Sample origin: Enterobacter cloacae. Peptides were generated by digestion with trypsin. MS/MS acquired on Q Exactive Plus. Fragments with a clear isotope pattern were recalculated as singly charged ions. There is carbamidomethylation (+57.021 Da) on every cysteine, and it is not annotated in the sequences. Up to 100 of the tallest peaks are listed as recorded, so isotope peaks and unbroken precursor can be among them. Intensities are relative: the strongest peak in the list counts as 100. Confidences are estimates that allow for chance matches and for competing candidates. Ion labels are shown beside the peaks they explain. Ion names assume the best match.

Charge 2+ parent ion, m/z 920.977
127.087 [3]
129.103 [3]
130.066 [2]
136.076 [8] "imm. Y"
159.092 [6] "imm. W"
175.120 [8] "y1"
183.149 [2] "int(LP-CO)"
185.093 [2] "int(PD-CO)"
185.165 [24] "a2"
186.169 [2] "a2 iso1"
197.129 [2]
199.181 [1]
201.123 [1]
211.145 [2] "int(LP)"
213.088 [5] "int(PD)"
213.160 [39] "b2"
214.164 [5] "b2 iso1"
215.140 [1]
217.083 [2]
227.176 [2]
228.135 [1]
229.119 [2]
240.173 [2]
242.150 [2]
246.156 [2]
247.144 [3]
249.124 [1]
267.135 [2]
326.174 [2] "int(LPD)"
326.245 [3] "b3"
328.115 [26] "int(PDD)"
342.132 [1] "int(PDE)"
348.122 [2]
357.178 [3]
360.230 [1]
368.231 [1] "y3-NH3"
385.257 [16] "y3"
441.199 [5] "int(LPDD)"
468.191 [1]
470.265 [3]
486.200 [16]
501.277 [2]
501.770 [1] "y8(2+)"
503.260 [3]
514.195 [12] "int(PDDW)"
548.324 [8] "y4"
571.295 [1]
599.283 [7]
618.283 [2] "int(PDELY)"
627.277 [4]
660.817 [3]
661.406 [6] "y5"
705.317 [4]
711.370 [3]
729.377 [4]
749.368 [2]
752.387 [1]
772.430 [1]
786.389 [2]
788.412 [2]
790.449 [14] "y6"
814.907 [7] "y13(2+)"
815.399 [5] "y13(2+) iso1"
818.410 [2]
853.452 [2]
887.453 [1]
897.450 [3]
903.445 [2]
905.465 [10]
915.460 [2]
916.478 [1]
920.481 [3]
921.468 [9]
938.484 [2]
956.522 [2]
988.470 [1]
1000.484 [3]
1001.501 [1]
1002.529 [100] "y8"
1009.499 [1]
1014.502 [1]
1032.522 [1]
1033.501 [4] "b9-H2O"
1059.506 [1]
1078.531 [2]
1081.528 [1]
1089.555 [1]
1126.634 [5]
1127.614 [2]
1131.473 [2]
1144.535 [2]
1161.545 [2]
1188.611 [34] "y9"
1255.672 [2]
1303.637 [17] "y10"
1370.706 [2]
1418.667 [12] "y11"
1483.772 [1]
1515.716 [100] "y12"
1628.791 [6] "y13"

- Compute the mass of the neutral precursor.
  It comes to 1839.939 Da, via (m/z − 1.00728) × 2.

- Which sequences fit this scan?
  #1 LVLPDDWPDELYPLR (prob. 0.99)

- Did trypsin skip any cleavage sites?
  The peptide contains none.

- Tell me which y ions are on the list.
  y1, y3, y4, y5, y6, y8, y9, y10, y11, y12 and y13.

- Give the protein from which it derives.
  Hydrogenase 3 large subunit (hycE, C8ZL21), residues 135 to 149 (shared; other genes: 4).

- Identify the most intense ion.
  The identity of the m/z 1515.716 peak is y12: the last 12 residues (PDDWPDELYPLR), charge 1+.